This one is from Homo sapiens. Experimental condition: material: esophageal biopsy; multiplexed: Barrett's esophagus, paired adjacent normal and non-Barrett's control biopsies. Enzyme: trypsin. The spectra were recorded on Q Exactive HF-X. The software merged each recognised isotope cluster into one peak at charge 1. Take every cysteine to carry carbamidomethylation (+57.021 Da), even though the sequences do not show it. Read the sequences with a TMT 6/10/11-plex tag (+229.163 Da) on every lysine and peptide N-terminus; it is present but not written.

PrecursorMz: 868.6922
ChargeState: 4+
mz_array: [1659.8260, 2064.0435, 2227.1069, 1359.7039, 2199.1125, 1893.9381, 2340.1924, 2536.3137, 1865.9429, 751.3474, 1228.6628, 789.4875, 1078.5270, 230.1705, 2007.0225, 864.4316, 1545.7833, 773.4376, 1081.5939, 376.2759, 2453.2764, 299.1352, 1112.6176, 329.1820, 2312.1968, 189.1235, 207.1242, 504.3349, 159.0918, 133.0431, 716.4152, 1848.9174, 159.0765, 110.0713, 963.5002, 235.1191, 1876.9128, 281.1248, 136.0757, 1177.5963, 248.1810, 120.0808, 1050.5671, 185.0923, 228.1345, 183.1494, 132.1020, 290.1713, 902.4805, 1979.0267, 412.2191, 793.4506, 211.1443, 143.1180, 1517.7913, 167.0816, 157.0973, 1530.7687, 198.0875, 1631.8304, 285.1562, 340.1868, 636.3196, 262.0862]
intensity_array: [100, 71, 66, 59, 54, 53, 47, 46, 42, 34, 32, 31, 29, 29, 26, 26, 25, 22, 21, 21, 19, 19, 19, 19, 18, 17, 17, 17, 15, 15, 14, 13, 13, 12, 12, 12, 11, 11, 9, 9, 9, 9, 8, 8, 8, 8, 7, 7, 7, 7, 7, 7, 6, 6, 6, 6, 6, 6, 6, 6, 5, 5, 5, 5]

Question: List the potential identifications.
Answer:
  SKDYEFMWNPHLGYILTCPSNLGTGL (confidence 99%)

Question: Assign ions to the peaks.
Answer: 110.0713 H immonium; 120.0808 F immonium; 132.1020 y1; 133.0431 C(cam) immonium; 136.0757 Y immonium; 157.0973 PS-28 internal; 159.0765 GT internal; 159.0918 W immonium; 167.0816 PS-18 internal; 185.0923 PS internal; 189.1235 y2; 207.1242 PH-28 internal; 228.1345 NL internal; 230.1705 intact tag; 235.1191 PH internal; 262.0862 TC internal; 281.1248 PSN-18 internal; 285.1562 NLG internal; 290.1713 y3; 299.1352 PSN internal; 329.1820 y4-18; 412.2191 PSNL internal; 789.4875 b3; 864.4316 precursor-17^4; 1081.5939 b5; 1228.6628 b6; 1359.7039 b7; 1517.7913 a8; 1545.7833 b8; 1631.8304 a9; 1659.8260 b9; 1865.9429 a11; 1876.9128 b11-17; 1893.9381 b11; 1979.0267 a12; 2007.0225 b12; 2064.0435 b13; 2199.1125 a14; 2227.1069 b14; 2312.1968 a15; 2340.1924 b15; 2453.2764 b16; 2536.3137 b17-18

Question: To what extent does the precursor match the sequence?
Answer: Calculated m/z 868.6925 implies an error of -0.3 ppm.